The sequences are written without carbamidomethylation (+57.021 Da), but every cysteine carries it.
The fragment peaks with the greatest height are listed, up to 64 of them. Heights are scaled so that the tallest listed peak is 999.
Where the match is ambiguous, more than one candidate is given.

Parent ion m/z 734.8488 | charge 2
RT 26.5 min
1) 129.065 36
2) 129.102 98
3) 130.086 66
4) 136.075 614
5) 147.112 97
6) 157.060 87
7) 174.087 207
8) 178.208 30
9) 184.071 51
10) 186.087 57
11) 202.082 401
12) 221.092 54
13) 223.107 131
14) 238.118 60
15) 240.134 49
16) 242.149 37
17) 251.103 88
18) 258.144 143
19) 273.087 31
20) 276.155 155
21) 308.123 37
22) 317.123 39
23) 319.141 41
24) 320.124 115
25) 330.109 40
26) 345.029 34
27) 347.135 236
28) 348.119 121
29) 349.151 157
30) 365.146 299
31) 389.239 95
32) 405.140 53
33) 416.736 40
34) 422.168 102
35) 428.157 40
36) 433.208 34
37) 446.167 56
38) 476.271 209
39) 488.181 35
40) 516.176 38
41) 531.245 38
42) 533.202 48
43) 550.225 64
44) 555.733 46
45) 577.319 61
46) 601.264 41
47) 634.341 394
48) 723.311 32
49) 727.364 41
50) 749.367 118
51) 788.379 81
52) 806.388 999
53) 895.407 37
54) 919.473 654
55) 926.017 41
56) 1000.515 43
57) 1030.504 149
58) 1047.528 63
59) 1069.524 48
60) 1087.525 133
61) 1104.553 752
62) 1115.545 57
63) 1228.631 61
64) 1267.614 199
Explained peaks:
y1	147.11
y2	276.16
y3	389.24
y4	476.27
y5	577.32
y6	634.34
y7	749.37
y8	806.39
y9	919.47
y10	1047.53
y11	1104.55
y12	1267.61
b2	202.08
b3	365.15
b4	422.17
b5	550.23
y1-18	129.10
y1-17	130.09
y2-18	258.14
y8-18	788.38
y10-17	1030.50
y11-17	1087.53
b2-18	184.07
b3-18	347.14
b3-17	348.12
b4-17	405.14
b5-17	533.20
a2	174.09
internal GQ	186.09
internal YG	221.09
internal SY-28	223.11
internal QL	242.15
internal SY	251.10
internal SYG	308.12
internal YGQ	349.15
Y immonium	136.08
Putative peptide: NSYGQLGDGTSIEK
How sure: 99%
Modified residues: none
Chemical formula: C61H97N17O25
Monoisotopic mass: 1467.6842 Da
Error: -0.8 ppm
Cleavages seen: 12 of 13
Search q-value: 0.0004
Protein match: Regulator of chromosome condensation, RCC1 (Fjoh_1189, A5FKP6)
Position in protein: 347-360
Organism: Flavobacterium johnsoniae
Termini: one end was not made by the enzyme
Residues whose order the peaks leave open: N1-S2

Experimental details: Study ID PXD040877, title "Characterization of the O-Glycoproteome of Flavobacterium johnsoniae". Material from Flavobacterium johnsoniae UW101 was analysed. Digestion: trypsin. Instrument | Orbitrap Fusion Lumos.